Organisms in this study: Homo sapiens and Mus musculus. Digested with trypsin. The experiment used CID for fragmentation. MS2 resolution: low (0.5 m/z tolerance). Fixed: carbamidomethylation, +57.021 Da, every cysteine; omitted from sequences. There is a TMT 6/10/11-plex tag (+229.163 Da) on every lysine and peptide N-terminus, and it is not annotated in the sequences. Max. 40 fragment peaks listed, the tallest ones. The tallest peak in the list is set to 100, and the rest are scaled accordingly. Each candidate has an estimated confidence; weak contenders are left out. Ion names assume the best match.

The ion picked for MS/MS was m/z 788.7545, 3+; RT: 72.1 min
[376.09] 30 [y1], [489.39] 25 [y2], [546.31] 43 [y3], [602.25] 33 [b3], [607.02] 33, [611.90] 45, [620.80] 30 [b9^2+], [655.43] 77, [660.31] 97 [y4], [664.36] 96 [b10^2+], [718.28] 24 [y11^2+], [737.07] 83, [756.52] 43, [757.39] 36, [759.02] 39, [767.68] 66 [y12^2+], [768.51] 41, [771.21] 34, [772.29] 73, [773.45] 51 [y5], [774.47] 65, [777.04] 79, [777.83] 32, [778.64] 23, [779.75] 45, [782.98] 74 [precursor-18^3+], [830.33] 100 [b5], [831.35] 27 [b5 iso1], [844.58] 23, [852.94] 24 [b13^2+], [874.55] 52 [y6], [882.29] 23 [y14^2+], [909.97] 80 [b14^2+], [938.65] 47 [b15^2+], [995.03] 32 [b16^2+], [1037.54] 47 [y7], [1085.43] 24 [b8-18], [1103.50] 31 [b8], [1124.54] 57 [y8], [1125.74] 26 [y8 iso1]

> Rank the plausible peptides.
EQDIDVSSHSYTINGLK
Conf.: 99%